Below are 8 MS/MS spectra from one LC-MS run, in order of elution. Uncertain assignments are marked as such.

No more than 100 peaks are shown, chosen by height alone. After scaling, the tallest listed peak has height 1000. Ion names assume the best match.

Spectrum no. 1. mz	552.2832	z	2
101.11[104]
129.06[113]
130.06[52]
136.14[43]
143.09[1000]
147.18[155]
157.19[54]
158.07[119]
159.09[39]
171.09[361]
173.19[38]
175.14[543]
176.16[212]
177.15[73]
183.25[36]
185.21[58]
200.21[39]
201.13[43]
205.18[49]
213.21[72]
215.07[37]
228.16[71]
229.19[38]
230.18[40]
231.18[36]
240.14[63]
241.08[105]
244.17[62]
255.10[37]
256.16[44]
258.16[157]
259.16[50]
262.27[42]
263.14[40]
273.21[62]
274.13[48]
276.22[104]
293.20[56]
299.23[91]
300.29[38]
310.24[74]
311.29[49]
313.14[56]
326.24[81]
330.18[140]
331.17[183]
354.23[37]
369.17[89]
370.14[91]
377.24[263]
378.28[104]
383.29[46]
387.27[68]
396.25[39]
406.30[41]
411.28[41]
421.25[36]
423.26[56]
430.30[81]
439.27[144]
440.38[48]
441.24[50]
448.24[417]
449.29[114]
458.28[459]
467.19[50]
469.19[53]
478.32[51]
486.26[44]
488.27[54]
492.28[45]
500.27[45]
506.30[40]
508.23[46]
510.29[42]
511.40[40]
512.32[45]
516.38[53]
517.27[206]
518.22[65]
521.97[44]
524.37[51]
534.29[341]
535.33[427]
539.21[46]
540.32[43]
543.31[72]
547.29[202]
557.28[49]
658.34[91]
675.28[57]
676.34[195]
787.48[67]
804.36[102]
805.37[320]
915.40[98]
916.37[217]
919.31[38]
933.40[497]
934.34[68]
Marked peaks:
y1 +K: 147.18
y2 +E: 276.22
y3 +T: 377.24
y4 +A: 448.24
y5 +V: 547.29
y6 +Q[Deamidated]: 676.34
y7 +E: 805.37
y8 +Q: 933.40
b2 +AV: 171.09
b3 +Q: 299.23
b5 +EQ[Deamidated]: 557.28
y1-H2O: 129.06
y2-H2O: 258.16
y4-H2O: 430.30
y6-H2O: 658.34
y8-H2O: 915.40
y8-NH3: 916.37
y8-H2O 2+: 458.28
b5-H2O: 539.21
a2: 143.09
y4 isotope: 449.29
y8 isotope: 934.34
Proposed peptide: AVQEQ[Deamidated]VATEK
Chance of being right: 0.95
Chemical formula: C46H78N12O19
Precursor mass error: +1.1 ppm
Share of listed intensity explained: 46%

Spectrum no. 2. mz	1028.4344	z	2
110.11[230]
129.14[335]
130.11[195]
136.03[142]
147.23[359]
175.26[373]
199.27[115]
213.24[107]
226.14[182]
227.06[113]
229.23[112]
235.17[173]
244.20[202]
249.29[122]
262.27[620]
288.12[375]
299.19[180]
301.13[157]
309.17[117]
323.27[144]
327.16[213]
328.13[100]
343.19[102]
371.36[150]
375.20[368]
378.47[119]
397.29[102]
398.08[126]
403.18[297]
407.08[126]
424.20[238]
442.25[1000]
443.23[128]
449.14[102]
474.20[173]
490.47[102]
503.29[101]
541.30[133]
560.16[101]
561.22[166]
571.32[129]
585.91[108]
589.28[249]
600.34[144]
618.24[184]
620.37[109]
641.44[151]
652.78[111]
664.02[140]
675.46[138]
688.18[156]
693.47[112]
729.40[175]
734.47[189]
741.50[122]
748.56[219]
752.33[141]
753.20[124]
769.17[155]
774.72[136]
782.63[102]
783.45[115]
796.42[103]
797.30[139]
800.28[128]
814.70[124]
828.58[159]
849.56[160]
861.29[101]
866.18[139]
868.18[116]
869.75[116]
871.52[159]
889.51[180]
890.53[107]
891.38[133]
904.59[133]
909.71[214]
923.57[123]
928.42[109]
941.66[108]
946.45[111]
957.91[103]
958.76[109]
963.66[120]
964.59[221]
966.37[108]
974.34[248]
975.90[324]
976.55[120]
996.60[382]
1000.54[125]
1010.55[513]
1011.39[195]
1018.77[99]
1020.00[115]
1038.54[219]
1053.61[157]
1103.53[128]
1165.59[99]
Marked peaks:
y1 +K: 147.23
y2 +D: 262.27
y3 +I: 375.20
y4 +V: 474.20
y6 +SN: 675.46
y9 +M[Oxidation]TD: 1038.54
b2 +[Delta:H(2)C(2)]-EG: 213.24
b3 +N: 327.16
b4 +D: 442.25
b5 +F: 589.28
b6 +Y: 752.33
y1-H2O: 129.14
y2-H2O: 244.20
b3-H2O: 309.17
b4-H2O: 424.20
a3: 299.19
b5-H2O or y5-NH3: 571.32
imm. H: 110.11
imm. Y: 136.03
b4 isotope: 443.23
Proposed peptide: [Delta:H(2)C(2)]-EGNDFYHEM[Oxidation]TDSNVIDK
Chance of being right: 0.85
Precursor mass error: +0.7 ppm
Share of listed intensity explained: 30%

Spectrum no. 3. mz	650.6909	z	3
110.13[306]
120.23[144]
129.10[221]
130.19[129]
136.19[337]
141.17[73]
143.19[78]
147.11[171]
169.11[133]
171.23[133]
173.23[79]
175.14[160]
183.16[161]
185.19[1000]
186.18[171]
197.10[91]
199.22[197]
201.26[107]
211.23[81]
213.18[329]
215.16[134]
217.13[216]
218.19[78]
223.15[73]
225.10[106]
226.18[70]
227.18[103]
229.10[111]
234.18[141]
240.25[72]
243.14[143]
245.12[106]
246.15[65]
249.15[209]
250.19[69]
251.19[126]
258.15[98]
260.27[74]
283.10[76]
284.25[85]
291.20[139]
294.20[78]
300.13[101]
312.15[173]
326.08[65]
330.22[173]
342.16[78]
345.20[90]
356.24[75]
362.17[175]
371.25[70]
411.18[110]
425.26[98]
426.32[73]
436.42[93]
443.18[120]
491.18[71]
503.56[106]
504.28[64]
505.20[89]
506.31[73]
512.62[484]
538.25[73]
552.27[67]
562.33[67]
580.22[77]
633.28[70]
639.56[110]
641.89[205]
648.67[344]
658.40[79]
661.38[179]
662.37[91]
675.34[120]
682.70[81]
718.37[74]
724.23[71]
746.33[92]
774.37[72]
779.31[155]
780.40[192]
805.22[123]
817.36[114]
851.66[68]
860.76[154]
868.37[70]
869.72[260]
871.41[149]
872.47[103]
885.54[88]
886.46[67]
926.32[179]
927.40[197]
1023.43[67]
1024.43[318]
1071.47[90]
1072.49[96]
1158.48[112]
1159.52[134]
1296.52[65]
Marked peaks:
y1 +K: 147.11
y2 +S: 234.18
y3 +G: 291.20
y4 +A: 362.17
y5 +E: 491.18
y7 +GL: 661.38
y9 +PL: 871.41
y9 2+: 436.42
y11 +GE[Methyl]: 1071.47
y12 +S: 1158.48
y13 2+ +H: 648.67
y16 2+ +SLI: 805.22
y17 2+ +E: 869.72
y18 2+ +I: 926.32
b2 +VI: 213.18
b3 +E: 342.16
y1-H2O: 129.10
y2-NH3: 217.13
y4-NH3: 345.20
b4-H2O: 411.18
a2: 185.19
imm. H: 110.13
y7 isotope: 662.37
y9 isotope: 872.47
Proposed peptide: VIESLIHSGE[Methyl]PLGLEAGSK
Chance of being right: 0.50
Other possibilities: VIESLIHSGEPLGLE[Methyl]AGSK (prob. 0.30)

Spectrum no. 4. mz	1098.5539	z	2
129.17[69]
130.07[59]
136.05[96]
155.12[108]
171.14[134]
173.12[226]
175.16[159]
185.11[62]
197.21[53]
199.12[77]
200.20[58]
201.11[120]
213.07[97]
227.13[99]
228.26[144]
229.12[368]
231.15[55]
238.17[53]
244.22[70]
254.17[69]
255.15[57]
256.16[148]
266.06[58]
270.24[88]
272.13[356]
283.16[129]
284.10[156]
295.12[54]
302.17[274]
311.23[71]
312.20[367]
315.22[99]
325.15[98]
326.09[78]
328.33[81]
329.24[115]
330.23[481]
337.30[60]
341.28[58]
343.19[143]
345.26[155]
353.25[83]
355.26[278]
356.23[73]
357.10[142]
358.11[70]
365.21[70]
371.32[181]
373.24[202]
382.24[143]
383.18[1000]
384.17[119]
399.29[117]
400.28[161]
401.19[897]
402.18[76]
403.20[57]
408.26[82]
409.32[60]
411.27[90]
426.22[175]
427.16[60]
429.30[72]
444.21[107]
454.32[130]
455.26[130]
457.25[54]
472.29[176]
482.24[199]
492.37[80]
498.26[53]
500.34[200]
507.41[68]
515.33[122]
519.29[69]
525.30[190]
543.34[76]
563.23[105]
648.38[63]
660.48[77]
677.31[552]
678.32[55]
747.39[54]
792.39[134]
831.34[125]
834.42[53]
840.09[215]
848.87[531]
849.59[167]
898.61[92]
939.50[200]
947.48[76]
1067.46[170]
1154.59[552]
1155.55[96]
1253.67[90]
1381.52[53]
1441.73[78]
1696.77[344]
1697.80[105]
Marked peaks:
y1 +R: 175.16
y3 +GI: 345.26
y4 +F: 492.37
y5 +A: 563.23
y6 +N: 677.31
y7 +D: 792.39
y8 +F: 939.50
y9 +Q: 1067.46
y10 +S: 1154.59
y11 +V: 1253.67
y13 +ST: 1441.73
y16 +PGT: 1696.77
y16 2+: 848.87
y17 2+ +V: 898.61
b2 +VQ[Deamidated]: 229.12
b3 +T: 330.23
b4 +A: 401.19
b5 +V: 500.34
y2-H2O: 270.24
y6-NH3: 660.48
y16-H2O 2+: 840.09
b3-H2O: 312.20
b4-H2O: 383.18
b5-H2O: 482.24
a2: 201.11
a3: 302.17
a4: 373.24
a5: 472.29
b4 isotope: 402.18
y6 isotope: 678.32
y10 isotope: 1155.55
y16 isotope: 1697.80
Proposed peptide: VQ[Deamidated]TAVPGTSTVSQFDNAFGIR
Chance of being right: 0.95
Chemical formula: C96H150N26O33
Precursor mass error: +3.4 ppm
Share of listed intensity explained: 54%
Protein's organism: Salmonella phage

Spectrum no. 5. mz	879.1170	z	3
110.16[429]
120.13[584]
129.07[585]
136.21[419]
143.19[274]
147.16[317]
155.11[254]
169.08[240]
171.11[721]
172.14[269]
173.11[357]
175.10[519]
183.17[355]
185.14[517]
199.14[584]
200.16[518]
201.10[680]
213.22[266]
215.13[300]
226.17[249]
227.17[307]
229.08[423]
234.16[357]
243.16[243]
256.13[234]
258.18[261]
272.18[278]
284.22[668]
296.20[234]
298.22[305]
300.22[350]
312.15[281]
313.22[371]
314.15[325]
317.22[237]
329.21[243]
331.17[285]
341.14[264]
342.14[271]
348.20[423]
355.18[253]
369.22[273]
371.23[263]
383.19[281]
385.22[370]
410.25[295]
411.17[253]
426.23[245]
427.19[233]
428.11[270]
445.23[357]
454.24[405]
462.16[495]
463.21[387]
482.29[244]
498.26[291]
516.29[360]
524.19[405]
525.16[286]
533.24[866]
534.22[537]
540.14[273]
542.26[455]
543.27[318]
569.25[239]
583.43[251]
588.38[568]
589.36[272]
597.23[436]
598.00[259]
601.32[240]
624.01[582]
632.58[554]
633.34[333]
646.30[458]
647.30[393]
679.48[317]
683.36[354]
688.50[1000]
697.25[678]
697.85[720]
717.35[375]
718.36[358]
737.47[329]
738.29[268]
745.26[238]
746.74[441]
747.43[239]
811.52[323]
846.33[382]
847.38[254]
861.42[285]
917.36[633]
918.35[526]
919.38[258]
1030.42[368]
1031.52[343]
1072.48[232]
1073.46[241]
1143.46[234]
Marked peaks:
y1 +K: 147.16
y2 +S: 234.16
y3 +N: 348.20
y4 +N: 462.16
y5 +A: 533.24
y6 +L: 646.30
y7 +A: 717.35
y8 +E: 846.33
y9 +A: 917.36
y10 +L: 1030.42
y11 +L: 1143.46
b3 +QAL: 313.22
b5 +NN[Deamidated]: 542.26
b11 2+: 597.23
b13 2+ +AE: 697.25
b14 2+ +V: 746.74
y1-H2O: 129.07
y3-NH3: 331.17
b3-NH3: 296.20
b4-NH3 or b8-H2O 2+: 410.25
imm. H: 110.16
y8 isotope: 847.38
Proposed peptide: QALNN[Deamidated]GHTVEQAEVLLAEALANNSK
Chance of being right: 0.45
Other possibilities: QALN[Deamidated]NGHTVEQAEVLLAEALANNSK (prob. 0.25); Q[Deamidated]ALNNGHTVEQAEVLLAEALANNSK (prob. 0.25)
Protein's organism: Salmonella phage

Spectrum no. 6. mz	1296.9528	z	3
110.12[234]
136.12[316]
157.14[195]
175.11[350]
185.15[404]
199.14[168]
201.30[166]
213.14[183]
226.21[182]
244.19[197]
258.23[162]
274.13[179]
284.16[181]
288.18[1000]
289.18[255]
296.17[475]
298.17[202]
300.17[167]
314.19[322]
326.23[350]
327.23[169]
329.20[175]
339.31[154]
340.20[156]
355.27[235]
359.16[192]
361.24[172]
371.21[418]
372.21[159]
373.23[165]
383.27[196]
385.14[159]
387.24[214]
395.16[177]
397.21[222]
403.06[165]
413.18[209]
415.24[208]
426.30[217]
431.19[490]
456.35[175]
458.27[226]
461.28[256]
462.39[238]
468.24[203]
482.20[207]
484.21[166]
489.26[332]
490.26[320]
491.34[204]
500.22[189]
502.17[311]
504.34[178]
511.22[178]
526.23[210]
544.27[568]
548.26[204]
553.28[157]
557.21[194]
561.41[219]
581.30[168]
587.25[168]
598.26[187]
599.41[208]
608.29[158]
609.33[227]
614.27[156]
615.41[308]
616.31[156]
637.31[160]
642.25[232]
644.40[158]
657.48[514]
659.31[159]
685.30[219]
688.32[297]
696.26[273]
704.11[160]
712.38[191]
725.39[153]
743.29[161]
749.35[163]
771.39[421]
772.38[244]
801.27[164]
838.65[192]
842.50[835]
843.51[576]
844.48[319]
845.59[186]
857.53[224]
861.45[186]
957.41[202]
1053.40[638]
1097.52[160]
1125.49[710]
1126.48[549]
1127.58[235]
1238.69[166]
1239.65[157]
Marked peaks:
y1 +R: 175.11
y2 +I: 288.18
y4 +TD: 504.34
y5 +G: 561.41
y7 +PL: 771.39
y8 +A: 842.50
y9 +D: 957.41
y11 +PA: 1125.49
y12 +L: 1238.69
y20 2+: 1053.40
b3 +GEP: 284.16
b4 +S: 371.21
b5 +E: 500.22
b6 +G: 557.21
b7 +M: 688.32
b8 +L: 801.27
y1-H2O: 157.14
y5-NH3: 544.27
b5-H2O: 482.20
imm. H: 110.12
y7 isotope: 772.38
y8 isotope: 843.51
y11 isotope: 1126.48
y12 isotope: 1239.65
Proposed peptide: GEPSEGMLC[Carbamidomethyl]SFSELGISDDHSGIIELPADAPLGTDIR as its M+3 isotope
Chance of being right: 0.90
Chemical formula: C165H261N43O61S2
Share of listed intensity explained: 35%

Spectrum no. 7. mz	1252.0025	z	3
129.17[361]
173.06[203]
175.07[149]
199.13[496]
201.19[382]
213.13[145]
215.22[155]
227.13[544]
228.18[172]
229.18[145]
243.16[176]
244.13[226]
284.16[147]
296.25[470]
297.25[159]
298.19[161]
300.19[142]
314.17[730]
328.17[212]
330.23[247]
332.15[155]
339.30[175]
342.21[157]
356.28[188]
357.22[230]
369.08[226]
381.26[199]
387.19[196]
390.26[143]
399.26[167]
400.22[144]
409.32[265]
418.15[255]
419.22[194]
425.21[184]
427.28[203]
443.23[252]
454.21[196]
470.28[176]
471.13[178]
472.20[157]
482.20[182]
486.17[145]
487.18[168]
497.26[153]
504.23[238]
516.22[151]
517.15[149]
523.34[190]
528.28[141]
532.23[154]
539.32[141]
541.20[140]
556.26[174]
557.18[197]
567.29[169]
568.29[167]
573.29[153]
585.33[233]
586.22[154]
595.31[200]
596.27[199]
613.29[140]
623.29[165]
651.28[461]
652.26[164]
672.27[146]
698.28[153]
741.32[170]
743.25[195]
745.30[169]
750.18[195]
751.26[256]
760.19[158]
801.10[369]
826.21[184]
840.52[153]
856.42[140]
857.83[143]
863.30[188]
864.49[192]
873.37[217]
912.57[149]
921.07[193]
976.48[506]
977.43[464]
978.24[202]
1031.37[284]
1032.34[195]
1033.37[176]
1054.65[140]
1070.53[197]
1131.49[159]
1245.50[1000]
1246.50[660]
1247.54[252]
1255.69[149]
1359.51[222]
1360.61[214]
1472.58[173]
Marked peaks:
y1 +R: 175.07
y3 +NT: 390.26
y4 +N: 504.23
y5 +F: 651.28
y8 +LLV: 976.48
y11 +PGD: 1245.50
y11 2+: 623.29
y12 +N: 1359.51
y14 2+ +KL: 801.10
b2 +LL: 227.13
b3 +S: 314.17
b4 +L: 427.28
b5 +E: 556.26
b6 +G: 613.29
y4-H2O: 486.17
y4-NH3: 487.18
y10-NH3: 1131.49
b3-H2O: 296.25
b6-H2O: 595.31
a2: 199.13
a4: 399.26
a5: 528.28
a6: 585.33
y5 isotope: 652.26
y11 isotope: 1246.50
y12 isotope: 1360.61
Proposed peptide: LLSLEGPTGALTHGTFTDLLDKLNPGDLLVFNNTR as its M+1 isotope
Chance of being right: 0.85
Chemical formula: C168H270N44O53
Share of listed intensity explained: 37%

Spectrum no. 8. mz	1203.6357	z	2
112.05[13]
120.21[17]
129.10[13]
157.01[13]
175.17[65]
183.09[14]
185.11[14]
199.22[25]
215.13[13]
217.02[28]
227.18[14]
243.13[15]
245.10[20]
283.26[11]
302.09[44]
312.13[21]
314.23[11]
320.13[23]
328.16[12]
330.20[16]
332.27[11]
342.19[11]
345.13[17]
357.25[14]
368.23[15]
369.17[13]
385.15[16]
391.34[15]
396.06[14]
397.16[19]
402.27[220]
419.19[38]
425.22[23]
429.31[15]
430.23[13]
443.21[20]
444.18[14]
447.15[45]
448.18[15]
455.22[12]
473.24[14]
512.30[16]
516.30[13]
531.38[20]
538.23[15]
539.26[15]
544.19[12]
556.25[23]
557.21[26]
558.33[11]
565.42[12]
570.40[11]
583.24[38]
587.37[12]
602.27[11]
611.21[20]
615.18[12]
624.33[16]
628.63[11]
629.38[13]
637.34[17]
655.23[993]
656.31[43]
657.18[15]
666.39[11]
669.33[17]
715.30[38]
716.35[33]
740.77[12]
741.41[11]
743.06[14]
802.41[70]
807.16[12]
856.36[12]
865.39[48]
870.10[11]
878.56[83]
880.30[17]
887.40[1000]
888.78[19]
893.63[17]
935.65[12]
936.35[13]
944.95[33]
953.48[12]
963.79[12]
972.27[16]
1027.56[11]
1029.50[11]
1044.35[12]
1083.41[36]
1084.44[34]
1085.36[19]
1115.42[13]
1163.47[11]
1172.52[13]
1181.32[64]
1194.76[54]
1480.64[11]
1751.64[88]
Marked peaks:
y1 +R: 175.17
y4 +GIG: 402.27
y5 +E: 531.38
y8 +VTA: 802.41
y18 2+: 944.95
b3 +ATF: 320.13
b4 +V: 419.19
b6 +VD[Cation:Na]: 655.23
b3-H2O: 302.09
precursor-H2O 2+: 1194.76
b6 isotope: 656.31
Proposed peptide: ATFVVDPQGIIQAIEVTAEGIGR with a sodium ion in place of a proton (+21.982 Da) (unlocalised)
Chance of being right: 0.90

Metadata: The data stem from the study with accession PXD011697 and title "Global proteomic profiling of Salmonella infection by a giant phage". Source species: Salmonella phage SPN3US. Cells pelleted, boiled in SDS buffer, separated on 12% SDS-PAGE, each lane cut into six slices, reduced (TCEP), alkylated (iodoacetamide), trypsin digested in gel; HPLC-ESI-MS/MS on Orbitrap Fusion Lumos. Experimental condition: material: cells; medium: M9CA medium with glucose. The proteins were cleaved with trypsin. Instrument for these spectra: Orbitrap Fusion Lumos. Fragment masses are of low resolution, good to about 0.5 m/z.